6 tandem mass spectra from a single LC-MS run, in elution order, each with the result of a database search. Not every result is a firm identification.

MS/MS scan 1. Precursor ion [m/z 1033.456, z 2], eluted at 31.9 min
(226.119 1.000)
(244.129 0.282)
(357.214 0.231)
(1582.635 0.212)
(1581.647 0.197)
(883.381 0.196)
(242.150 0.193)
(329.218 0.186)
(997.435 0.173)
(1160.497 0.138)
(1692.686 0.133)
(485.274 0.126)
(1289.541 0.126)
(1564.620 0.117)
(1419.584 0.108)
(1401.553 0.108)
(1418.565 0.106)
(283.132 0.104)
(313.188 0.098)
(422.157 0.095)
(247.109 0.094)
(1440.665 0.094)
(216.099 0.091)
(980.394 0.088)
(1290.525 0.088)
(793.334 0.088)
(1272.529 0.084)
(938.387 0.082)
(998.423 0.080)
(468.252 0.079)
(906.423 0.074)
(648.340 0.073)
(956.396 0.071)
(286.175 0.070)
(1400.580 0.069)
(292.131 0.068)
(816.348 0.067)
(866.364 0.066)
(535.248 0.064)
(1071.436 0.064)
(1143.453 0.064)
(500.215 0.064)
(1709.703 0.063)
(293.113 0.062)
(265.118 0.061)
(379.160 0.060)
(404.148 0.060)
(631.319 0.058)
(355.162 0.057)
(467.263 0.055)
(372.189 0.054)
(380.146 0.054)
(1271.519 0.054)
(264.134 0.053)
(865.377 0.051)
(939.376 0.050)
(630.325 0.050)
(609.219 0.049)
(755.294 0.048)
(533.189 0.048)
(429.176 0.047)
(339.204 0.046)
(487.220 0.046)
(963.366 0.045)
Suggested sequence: ATALQYEEYNKENN[Deamidated]NTY
Certainty: 50%
Runners-up: ATALQYEEYNKENNN[Deamidated]TY - 25%; ATALQYEEYNKEN[Deamidated]NNTY - 20%
Species: Galleria mellonella
Fragment matches (first sequence):
(226.119 1.000) = b3-18
(244.129 0.282) = b3
(357.214 0.231) = b4
(1582.635 0.212) = none
(1581.647 0.197) = y12
(883.381 0.196) = y7
(242.150 0.193) = internal-LQ
(329.218 0.186) = a4
(997.435 0.173) = y8
(1160.497 0.138) = y9
(1692.686 0.133) = y13-17
(485.274 0.126) = b5
(1289.541 0.126) = y10
(1564.620 0.117) = y12-17
(1419.584 0.108) = none
(1401.553 0.108) = y11-17
(1418.565 0.106) = y11
(283.132 0.104) = y2
(313.188 0.098) = internal-ALQ
(422.157 0.095) = internal-YEE
(247.109 0.094) = none
(1440.665 0.094) = b12
(216.099 0.091) = internal-NT
(980.394 0.088) = y8-17
(1290.525 0.088) = none
(793.334 0.088) = none
(1272.529 0.084) = y10-17
(938.387 0.082) = y15-18^2
(998.423 0.080) = none
(468.252 0.079) = b5-17
(906.423 0.074) = b8
(648.340 0.073) = b6
(956.396 0.071) = none
(286.175 0.070) = internal-TAL
(1400.580 0.069) = y11-18
(292.131 0.068) = internal-QY
(816.348 0.067) = none
(866.364 0.066) = y7-17
(535.248 0.064) = none
(1071.436 0.064) = none
(1143.453 0.064) = y9-17
(500.215 0.064) = none
(1709.703 0.063) = y13
(293.113 0.062) = internal-YE
(265.118 0.061) = y2-18
(379.160 0.060) = y3-18
(404.148 0.060) = internal-YEE-18
(631.319 0.058) = b6-17
(355.162 0.057) = none
(467.263 0.055) = b5-18
(372.189 0.054) = internal-NKE
(380.146 0.054) = y3-17
(1271.519 0.054) = y10-18
(264.134 0.053) = internal-QY-28
(865.377 0.051) = y7-18
(939.376 0.050) = none
(630.325 0.050) = b6-18
(609.219 0.049) = y5-17
(755.294 0.048) = y6
(533.189 0.048) = none
(429.176 0.047) = none
(339.204 0.046) = b4-18
(487.220 0.046) = internal-KENN[Deamidated]
(963.366 0.045) = none

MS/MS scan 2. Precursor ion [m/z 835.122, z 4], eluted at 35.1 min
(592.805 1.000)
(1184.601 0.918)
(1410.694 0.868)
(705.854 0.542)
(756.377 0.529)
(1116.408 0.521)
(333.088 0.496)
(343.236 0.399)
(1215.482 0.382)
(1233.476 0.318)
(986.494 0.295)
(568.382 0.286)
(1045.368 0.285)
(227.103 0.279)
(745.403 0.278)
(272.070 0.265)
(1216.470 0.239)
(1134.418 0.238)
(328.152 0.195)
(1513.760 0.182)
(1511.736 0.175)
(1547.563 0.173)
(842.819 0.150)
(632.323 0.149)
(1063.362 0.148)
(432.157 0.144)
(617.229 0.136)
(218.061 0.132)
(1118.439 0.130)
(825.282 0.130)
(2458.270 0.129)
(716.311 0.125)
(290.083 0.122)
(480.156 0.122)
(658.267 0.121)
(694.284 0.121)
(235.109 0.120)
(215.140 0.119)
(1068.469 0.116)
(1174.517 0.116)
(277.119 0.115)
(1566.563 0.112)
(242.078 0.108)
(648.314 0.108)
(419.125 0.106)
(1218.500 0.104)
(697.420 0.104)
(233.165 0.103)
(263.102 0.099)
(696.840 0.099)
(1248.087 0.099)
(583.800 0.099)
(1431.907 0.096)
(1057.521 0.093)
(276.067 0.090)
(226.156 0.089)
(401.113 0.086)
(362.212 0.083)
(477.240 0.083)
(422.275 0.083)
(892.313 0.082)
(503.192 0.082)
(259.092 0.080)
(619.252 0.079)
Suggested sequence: EC[Carbamidomethyl]EEGTHGYAVGC[Carbamidomethyl]DFITPEPTC[Carbamidomethyl]EEPKPVK as its M+1 isotope
Certainty: 90%
Runners-up: none close
Monoisotopic mass: 3335.4421 Da | Cleavages seen: 12 of 28 | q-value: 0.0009 | Species: Galleria mellonella
Fragment matches:
(592.805 1.000) = y10^2
(1184.601 0.918) = y10
(1410.694 0.868) = y12
(705.854 0.542) = y12^2
(756.377 0.529) = y13^2
(1116.408 0.521) = b10-18
(333.088 0.496) = internal-GC[Carbamidomethyl]D
(343.236 0.399) = y3
(1215.482 0.382) = b11-18
(1233.476 0.318) = b11
(986.494 0.295) = y8
(568.382 0.286) = y5
(1045.368 0.285) = b9-18
(227.103 0.279) = internal-PE
(745.403 0.278) = none
(272.070 0.265) = b2-18
(1216.470 0.239) = none
(1134.418 0.238) = b10
(328.152 0.195) = internal-TPE
(1513.760 0.182) = none
(1511.736 0.175) = y13
(1547.563 0.173) = b14-18
(842.819 0.150) = none
(632.323 0.149) = none
(1063.362 0.148) = b9
(432.157 0.144) = internal-VGC[Carbamidomethyl]D
(617.229 0.136) = internal-PTC[Carbamidomethyl]EE
(218.061 0.132) = internal-GC[Carbamidomethyl]
(1118.439 0.130) = none
(825.282 0.130) = b7-18
(2458.270 0.129) = none
(716.311 0.125) = none
(290.083 0.122) = b2
(480.156 0.122) = internal-GC[Carbamidomethyl]DF
(658.267 0.121) = none
(694.284 0.121) = none
(235.109 0.120) = internal-YA
(215.140 0.119) = internal-IT
(1068.469 0.116) = none
(1174.517 0.116) = none
(277.119 0.115) = none
(1566.563 0.112) = none
(242.078 0.108) = none
(648.314 0.108) = y11-18^2
(419.125 0.106) = b3
(1218.500 0.104) = none
(697.420 0.104) = y6
(233.165 0.103) = none
(263.102 0.099) = internal-DF
(696.840 0.099) = y12-18^2
(1248.087 0.099) = none
(583.800 0.099) = y10-18^2
(1431.907 0.096) = none
(1057.521 0.093) = none
(276.067 0.090) = internal-C[Carbamidomethyl]D
(226.156 0.089) = internal-PK
(401.113 0.086) = b3-18
(362.212 0.083) = none
(477.240 0.083) = none
(422.275 0.083) = internal-PKPV
(892.313 0.082) = none
(503.192 0.082) = none
(259.092 0.080) = internal-EE
(619.252 0.079) = none

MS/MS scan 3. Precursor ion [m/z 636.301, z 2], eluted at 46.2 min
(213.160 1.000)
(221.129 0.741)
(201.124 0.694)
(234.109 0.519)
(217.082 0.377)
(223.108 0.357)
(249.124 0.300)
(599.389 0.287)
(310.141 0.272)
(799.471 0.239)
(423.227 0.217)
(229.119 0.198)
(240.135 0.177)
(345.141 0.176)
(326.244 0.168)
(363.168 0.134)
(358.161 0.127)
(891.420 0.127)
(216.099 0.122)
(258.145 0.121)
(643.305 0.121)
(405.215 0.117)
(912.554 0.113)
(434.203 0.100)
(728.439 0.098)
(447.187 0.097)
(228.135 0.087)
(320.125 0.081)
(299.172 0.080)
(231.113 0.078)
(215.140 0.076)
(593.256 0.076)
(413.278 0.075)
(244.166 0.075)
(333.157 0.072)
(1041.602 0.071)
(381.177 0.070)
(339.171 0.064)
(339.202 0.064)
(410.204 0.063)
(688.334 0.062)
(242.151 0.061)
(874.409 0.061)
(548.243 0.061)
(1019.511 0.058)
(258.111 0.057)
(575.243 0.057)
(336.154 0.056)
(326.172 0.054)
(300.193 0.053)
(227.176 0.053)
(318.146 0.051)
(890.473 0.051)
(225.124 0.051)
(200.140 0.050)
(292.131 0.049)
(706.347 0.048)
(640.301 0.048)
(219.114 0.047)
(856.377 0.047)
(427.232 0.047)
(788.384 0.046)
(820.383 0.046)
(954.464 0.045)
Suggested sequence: TFSEQLNAFTN
Certainty: 99%
Runners-up: none close
Monoisotopic mass: 1270.5830 Da | Cleavages seen: 7 of 10 | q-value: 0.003
Fragment matches:
(213.160 1.000) = none
(221.129 0.741) = a2
(201.124 0.694) = none
(234.109 0.519) = y2
(217.082 0.377) = y2-17
(223.108 0.357) = none
(249.124 0.300) = b2
(599.389 0.287) = none
(310.141 0.272) = none
(799.471 0.239) = none
(423.227 0.217) = none
(229.119 0.198) = none
(240.135 0.177) = none
(345.141 0.176) = internal-SEQ
(326.244 0.168) = none
(363.168 0.134) = y3-18
(358.161 0.127) = none
(891.420 0.127) = b8
(216.099 0.122) = y2-18
(258.145 0.121) = none
(643.305 0.121) = none
(405.215 0.117) = none
(912.554 0.113) = none
(434.203 0.100) = y4-18
(728.439 0.098) = none
(447.187 0.097) = b4-18
(228.135 0.087) = none
(320.125 0.081) = none
(299.172 0.080) = internal-LNA
(231.113 0.078) = b2-18
(215.140 0.076) = none
(593.256 0.076) = b5
(413.278 0.075) = none
(244.166 0.075) = none
(333.157 0.072) = internal-NAF
(1041.602 0.071) = none
(381.177 0.070) = y3
(339.171 0.064) = none
(339.202 0.064) = none
(410.204 0.063) = none
(688.334 0.062) = b6-18
(242.151 0.061) = none
(874.409 0.061) = none
(548.243 0.061) = y5-18
(1019.511 0.058) = none
(258.111 0.057) = none
(575.243 0.057) = b5-18
(336.154 0.056) = b3
(326.172 0.054) = none
(300.193 0.053) = none
(227.176 0.053) = none
(318.146 0.051) = b3-18
(890.473 0.051) = none
(225.124 0.051) = none
(200.140 0.050) = none
(292.131 0.049) = none
(706.347 0.048) = b6
(640.301 0.048) = none
(219.114 0.047) = none
(856.377 0.047) = none
(427.232 0.047) = internal-QLNA
(788.384 0.046) = none
(820.383 0.046) = b7
(954.464 0.045) = none

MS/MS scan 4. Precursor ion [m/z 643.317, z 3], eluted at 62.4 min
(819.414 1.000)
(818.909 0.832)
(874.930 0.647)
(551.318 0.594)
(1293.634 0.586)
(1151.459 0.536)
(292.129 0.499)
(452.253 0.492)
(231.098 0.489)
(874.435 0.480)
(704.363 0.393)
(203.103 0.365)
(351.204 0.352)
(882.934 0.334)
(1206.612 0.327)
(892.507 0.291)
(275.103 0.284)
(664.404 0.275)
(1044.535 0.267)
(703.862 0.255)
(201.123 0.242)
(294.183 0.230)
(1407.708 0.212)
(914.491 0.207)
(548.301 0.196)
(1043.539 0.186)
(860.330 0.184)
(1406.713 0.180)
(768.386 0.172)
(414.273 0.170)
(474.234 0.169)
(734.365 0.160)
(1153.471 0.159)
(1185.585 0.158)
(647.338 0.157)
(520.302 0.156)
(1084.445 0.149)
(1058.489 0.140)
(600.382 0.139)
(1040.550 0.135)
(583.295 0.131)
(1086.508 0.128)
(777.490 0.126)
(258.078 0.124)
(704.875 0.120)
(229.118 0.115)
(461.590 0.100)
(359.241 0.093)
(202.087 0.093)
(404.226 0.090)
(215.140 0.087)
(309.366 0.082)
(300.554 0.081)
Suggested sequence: YQTELSYEDLIVTGFK + a sodium ion in place of a proton (+21.982 Da) (site open)
Certainty: 90%
Runners-up: none close
Species: Galleria mellonella
Fragment matches:
(819.414 1.000) = y14^2 iso1
(818.909 0.832) = y14^2
(874.930 0.647) = y15-17^2 iso1
(551.318 0.594) = y5
(1293.634 0.586) = y11
(1151.459 0.536) = b9
(292.129 0.499) = b2
(452.253 0.492) = y4
(231.098 0.489) = internal-TE
(874.435 0.480) = y15-17^2
(704.363 0.393) = y12^2 iso1
(203.103 0.365) = internal-TE-28
(351.204 0.352) = y3
(882.934 0.334) = y15^2
(1206.612 0.327) = y10
(892.507 0.291) = y8
(275.103 0.284) = b2-17
(664.404 0.275) = y6
(1044.535 0.267) = none
(703.862 0.255) = y12^2
(201.123 0.242) = internal-LS
(294.183 0.230) = y2
(1407.708 0.212) = y12 iso1
(914.491 0.207) = none
(548.301 0.196) = none
(1043.539 0.186) = y9
(860.330 0.184) = none
(1406.713 0.180) = y12
(768.386 0.172) = y13^2
(414.273 0.170) = none
(474.234 0.169) = none
(734.365 0.160) = none
(1153.471 0.159) = none
(1185.585 0.158) = none
(647.338 0.157) = none
(520.302 0.156) = none
(1084.445 0.149) = none
(1058.489 0.140) = none
(600.382 0.139) = none
(1040.550 0.135) = none
(583.295 0.131) = none
(1086.508 0.128) = none
(777.490 0.126) = y7
(258.078 0.124) = none
(704.875 0.120) = none
(229.118 0.115) = internal-DL
(461.590 0.100) = none
(359.241 0.093) = none
(202.087 0.093) = none
(404.226 0.090) = none
(215.140 0.087) = none
(309.366 0.082) = none
(300.554 0.081) = none

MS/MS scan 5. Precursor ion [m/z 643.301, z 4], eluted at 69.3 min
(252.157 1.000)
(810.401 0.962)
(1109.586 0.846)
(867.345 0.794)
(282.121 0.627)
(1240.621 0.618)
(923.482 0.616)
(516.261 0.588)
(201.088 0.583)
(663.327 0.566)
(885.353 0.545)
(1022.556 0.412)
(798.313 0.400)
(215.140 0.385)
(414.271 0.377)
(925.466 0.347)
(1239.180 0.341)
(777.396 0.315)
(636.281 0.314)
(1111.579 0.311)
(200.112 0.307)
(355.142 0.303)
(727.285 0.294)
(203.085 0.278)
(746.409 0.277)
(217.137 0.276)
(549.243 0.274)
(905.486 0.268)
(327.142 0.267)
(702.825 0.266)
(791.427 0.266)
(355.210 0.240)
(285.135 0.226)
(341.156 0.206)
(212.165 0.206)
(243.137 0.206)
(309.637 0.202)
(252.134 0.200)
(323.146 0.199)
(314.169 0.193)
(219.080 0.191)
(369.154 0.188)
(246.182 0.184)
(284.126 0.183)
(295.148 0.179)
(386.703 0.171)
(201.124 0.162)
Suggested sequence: SGHPTSC[Carbamidomethyl]ASMAEIMSVLFFHTMK as its M+1 isotope
Certainty: 99%
Runners-up: none close
Monoisotopic mass: 2568.1633 Da | Cleavages seen: 13 of 22 | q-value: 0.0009 | Species: Galleria mellonella
Fragment matches:
(252.157 1.000) = none
(810.401 0.962) = y6
(1109.586 0.846) = y9
(867.345 0.794) = b9-18
(282.121 0.627) = b3
(1240.621 0.618) = y10
(923.482 0.616) = y7
(516.261 0.588) = y4
(201.088 0.583) = internal-AE
(663.327 0.566) = y5
(885.353 0.545) = b9
(1022.556 0.412) = y8
(798.313 0.400) = b8
(215.140 0.385) = internal-EI-28
(414.271 0.377) = none
(925.466 0.347) = none
(1239.180 0.341) = none
(777.396 0.315) = y13^2
(636.281 0.314) = none
(1111.579 0.311) = none
(200.112 0.307) = none
(355.142 0.303) = b7-18^2
(727.285 0.294) = b7
(203.085 0.278) = internal-MA
(746.409 0.277) = none
(217.137 0.276) = none
(549.243 0.274) = b6-18
(905.486 0.268) = none
(327.142 0.267) = none
(702.825 0.266) = none
(791.427 0.266) = none
(355.210 0.240) = none
(285.135 0.226) = internal-FH
(341.156 0.206) = none
(212.165 0.206) = none
(243.137 0.206) = internal-EI
(309.637 0.202) = none
(252.134 0.200) = none
(323.146 0.199) = none
(314.169 0.193) = internal-AEI
(219.080 0.191) = internal-SM
(369.154 0.188) = none
(246.182 0.184) = none
(284.126 0.183) = b6^2
(295.148 0.179) = none
(386.703 0.171) = none
(201.124 0.162) = none

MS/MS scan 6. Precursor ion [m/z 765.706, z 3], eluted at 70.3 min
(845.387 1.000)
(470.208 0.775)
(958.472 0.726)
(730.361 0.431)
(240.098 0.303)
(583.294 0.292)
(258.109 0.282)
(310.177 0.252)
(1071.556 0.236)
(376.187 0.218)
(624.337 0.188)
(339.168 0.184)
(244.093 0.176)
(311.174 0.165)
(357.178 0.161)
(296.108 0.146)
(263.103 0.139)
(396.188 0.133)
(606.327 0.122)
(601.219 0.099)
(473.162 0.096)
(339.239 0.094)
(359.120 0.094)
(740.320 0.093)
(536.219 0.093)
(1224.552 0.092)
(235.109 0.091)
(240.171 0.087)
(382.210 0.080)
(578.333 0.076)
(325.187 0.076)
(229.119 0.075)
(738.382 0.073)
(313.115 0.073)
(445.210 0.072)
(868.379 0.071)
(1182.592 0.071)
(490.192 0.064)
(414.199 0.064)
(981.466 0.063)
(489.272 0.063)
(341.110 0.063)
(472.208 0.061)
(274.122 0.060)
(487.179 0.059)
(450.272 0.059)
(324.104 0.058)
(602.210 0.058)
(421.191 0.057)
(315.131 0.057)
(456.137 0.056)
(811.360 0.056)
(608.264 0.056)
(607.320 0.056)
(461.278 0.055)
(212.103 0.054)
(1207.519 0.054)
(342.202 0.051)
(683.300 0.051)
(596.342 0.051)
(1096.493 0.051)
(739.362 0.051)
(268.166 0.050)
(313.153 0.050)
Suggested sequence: EQVGPINN[Deamidated]GADQLIDFIC[Carbamidomethyl]YK
Certainty: 85%
Runners-up: EQVGPIN[Deamidated]NGADQLIDFIC[Carbamidomethyl]YK - 10%
Monoisotopic mass: 2294.0889 Da | Cleavages seen: 14 of 19 | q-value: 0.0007
Fragment matches (first sequence):
(845.387 1.000) = y6
(470.208 0.775) = y3
(958.472 0.726) = y7
(730.361 0.431) = y5
(240.098 0.303) = b2-18
(583.294 0.292) = y4
(258.109 0.282) = b2
(310.177 0.252) = y2
(1071.556 0.236) = y8
(376.187 0.218) = internal-IDF
(624.337 0.188) = b6
(339.168 0.184) = b3-18
(244.093 0.176) = internal-DQ
(311.174 0.165) = none
(357.178 0.161) = b3
(296.108 0.146) = internal-C[Carbamidomethyl]Y-28
(263.103 0.139) = internal-DF
(396.188 0.133) = b4-18
(606.327 0.122) = b6-18
(601.219 0.099) = none
(473.162 0.096) = none
(339.239 0.094) = none
(359.120 0.094) = internal-N[Deamidated]GAD
(740.320 0.093) = none
(536.219 0.093) = internal-DFIC[Carbamidomethyl]
(1224.552 0.092) = b12
(235.109 0.091) = internal-DF-28
(240.171 0.087) = none
(382.210 0.080) = internal-QVGP
(578.333 0.076) = none
(325.187 0.076) = internal-PIN
(229.119 0.075) = internal-ID
(738.382 0.073) = b7
(313.115 0.073) = none
(445.210 0.072) = none
(868.379 0.071) = none
(1182.592 0.071) = y9-17
(490.192 0.064) = none
(414.199 0.064) = b4
(981.466 0.063) = b10
(489.272 0.063) = internal-LIDF
(341.110 0.063) = none
(472.208 0.061) = none
(274.122 0.060) = internal-IC[Carbamidomethyl]
(487.179 0.059) = none
(450.272 0.059) = none
(324.104 0.058) = internal-C[Carbamidomethyl]Y
(602.210 0.058) = none
(421.191 0.057) = internal-FIC[Carbamidomethyl]
(315.131 0.057) = internal-ADQ
(456.137 0.056) = none
(811.360 0.056) = none
(608.264 0.056) = none
(607.320 0.056) = none
(461.278 0.055) = none
(212.103 0.054) = none
(1207.519 0.054) = b12-17
(342.202 0.051) = internal-LID
(683.300 0.051) = none
(596.342 0.051) = a6
(1096.493 0.051) = b11
(739.362 0.051) = none
(268.166 0.050) = internal-GPI
(313.153 0.050) = none

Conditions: Derived from Galleria mellonella. Sample details: material: saliva; time: larva; medium: beeswax. Peptides were generated by digestion with trypsin. Instrument | Q Exactive HF.